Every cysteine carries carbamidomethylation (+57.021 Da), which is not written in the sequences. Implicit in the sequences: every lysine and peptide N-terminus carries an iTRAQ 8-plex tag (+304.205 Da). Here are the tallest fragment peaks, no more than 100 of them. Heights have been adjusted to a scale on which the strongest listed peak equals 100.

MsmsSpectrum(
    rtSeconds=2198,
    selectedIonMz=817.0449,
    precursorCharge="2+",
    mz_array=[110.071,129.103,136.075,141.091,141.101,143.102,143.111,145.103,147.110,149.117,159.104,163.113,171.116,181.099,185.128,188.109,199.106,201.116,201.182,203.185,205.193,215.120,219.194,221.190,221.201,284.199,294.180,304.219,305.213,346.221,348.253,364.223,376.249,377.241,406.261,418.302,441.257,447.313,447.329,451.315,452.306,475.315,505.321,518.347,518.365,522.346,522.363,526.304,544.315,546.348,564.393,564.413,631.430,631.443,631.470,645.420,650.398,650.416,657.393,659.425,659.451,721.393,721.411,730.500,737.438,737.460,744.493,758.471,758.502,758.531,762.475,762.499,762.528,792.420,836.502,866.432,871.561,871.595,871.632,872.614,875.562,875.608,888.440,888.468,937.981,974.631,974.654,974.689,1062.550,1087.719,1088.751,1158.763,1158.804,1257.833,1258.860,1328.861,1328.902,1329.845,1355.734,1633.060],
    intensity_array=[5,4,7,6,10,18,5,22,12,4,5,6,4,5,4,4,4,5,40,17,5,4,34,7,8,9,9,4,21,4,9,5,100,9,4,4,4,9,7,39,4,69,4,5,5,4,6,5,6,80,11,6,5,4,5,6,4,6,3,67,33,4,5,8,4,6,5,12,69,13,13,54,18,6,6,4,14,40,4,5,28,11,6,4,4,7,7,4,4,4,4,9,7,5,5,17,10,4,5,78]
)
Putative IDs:
- AVALVLPTLK, 99%
Chemical formula: C63[13C]14H137N17[15N]2O18
Error: -2.9 ppm
Intensity explained: 43%
Bond coverage: 8 of 9
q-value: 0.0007
Protein: Glyceraldehyde-3-phosphate dehydrogenase (F8UX79)
Measured neutral mass: 1632.075 Da
Assignments: [(451.315, "y1"), (564.393, "y2"), (762.499, "y4"), (974.654, "y6"), (1087.719, "y7"), (1158.763, "y8"), (1257.833, "y9"), (376.249, "b1"), (475.315, "b2"), (546.348, "b3"), (659.451, "b4"), (758.502, "b5"), (871.595, "b6"), (744.493, "y4-H2O"), (348.253, "a1"), (447.329, "a2"), (518.365, "a3"), (631.443, "a4"), (185.128, "internal AL"), (199.106, "internal PT"), (305.213, "cleaved tag")]

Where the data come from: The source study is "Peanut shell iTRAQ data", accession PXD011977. The material is from Arachis hypogaea. Proteolysis: trypsin. Mass spectrometer used: TripleTOF 5600.